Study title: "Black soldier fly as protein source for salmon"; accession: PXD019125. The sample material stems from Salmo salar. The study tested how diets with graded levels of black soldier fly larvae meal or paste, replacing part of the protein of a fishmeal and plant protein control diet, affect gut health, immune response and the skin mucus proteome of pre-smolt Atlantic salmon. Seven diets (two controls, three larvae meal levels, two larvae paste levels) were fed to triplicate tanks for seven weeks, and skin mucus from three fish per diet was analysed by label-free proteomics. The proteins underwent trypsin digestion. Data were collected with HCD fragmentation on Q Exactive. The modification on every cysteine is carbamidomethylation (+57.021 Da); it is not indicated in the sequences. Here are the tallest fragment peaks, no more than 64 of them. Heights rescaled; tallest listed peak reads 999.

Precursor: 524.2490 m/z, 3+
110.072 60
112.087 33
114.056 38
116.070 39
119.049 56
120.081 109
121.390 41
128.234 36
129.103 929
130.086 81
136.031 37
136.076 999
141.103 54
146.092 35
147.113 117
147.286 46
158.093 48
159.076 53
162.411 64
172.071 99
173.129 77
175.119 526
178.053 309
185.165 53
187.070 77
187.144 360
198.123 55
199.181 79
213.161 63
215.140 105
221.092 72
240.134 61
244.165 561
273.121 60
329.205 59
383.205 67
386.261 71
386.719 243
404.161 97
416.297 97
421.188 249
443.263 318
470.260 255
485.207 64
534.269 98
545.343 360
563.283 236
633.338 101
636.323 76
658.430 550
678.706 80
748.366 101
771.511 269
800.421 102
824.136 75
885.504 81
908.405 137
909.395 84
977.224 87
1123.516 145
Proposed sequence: YGNISKCDVIMDR
Probability correct: 99%
Formula: C65H107N19O22S2 | Calculated mass: 1569.7279 Da | Precursor error: -1.8 ppm | Explained intensity: 31% | Backbone bonds with an ion: 8 of 12 | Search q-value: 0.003 | Observed mass: 1569.725 Da | Order taken from the database: Y1-G2, N3-I4, S5-K6, M11-D12
Labelled peaks:
110.072 60 n/a
112.087 33 R-NH3 immonium
114.056 38 n/a
116.070 39 n/a
119.049 56 n/a
120.081 109 n/a
121.390 41 n/a
128.234 36 n/a
129.103 929 n/a
130.086 81 n/a
136.031 37 n/a
136.076 999 Y immonium
141.103 54 n/a
146.092 35 n/a
147.113 117 n/a
147.286 46 n/a
158.093 48 y1-NH3
159.076 53 n/a
162.411 64 n/a
172.071 99 n/a
173.129 77 n/a
175.119 526 y1
178.053 309 n/a
185.165 53 n/a
187.070 77 n/a
187.144 360 n/a
198.123 55 n/a
199.181 79 n/a
213.161 63 n/a
215.140 105 n/a
221.092 72 b2
240.134 61 n/a
244.165 561 n/a
273.121 60 y2-NH3
329.205 59 n/a
383.205 67 n/a
386.261 71 n/a
386.719 243 n/a
404.161 97 y3-NH3
416.297 97 n/a
421.188 249 y3
443.263 318 internal NISK
470.260 255 n/a
485.207 64 n/a
534.269 98 y4
545.343 360 n/a
563.283 236 n/a
633.338 101 y5
636.323 76 n/a
658.430 550 n/a
678.706 80 n/a
748.366 101 y6
771.511 269 n/a
800.421 102 n/a
824.136 75 n/a
885.504 81 n/a
908.405 137 y7
909.395 84 n/a
977.224 87 n/a
1123.516 145 y9